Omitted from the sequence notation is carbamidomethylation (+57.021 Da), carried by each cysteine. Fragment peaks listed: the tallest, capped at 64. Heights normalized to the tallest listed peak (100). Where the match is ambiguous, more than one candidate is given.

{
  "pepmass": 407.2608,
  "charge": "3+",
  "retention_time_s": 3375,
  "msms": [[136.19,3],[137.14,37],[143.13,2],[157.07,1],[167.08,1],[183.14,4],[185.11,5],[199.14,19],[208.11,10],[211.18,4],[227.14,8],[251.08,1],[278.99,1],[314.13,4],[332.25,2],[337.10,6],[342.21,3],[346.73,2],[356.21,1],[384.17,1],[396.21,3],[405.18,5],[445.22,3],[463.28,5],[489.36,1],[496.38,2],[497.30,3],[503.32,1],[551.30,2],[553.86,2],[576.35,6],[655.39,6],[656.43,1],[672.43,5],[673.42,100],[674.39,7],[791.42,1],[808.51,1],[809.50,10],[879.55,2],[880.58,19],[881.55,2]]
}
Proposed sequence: ILIAK[Label:13C(6)15N(2)]PIMFR[Label:13C(6)15N(4)]
Chance of being right: 0.99
Next best: none
Modifications: a heavy SILAC label on K5 and a heavy SILAC label on R10
Molecular formula: C46[13C]12H100N8[15N]6O11S
Monoisotopic mass: 1218.7641 Da
Mass error: -2.9 ppm
Cleavages seen: 9 of 9
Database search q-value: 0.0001
Species: Homo sapiens
Precursor neutral mass: 1218.761 Da
Order not fixed by the main ion series: none
Ions assigned: y1+ (185.11), a2+ (199.14), b2+ (227.14), y2+ (332.25), y5++ (337.10), y6++ (405.18), y3+ (463.28), y8++ (497.30), y9++ (553.86), y4+ (576.35), y5+ (673.42), y5+ isotope (674.39), y6+ (809.50), y7+ (880.58), y7+ isotope (881.55)

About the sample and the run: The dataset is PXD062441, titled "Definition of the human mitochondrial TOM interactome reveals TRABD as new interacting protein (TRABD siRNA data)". The analysed material came from Homo sapiens. Sample conditions: strain: HEK293 Flp-In T-REx; material: whole cell lysate; medium: SILAC DMEM high glucose with 10% dialyzed FBS; time: 72 h after siRNA transfection; silac mix: TRABD siRNA versus non-targeting siRNA. Peptides were generated by digestion with trypsin. Measured on Orbitrap Ascend (HCD). Fragment tolerance: 0.5 m/z.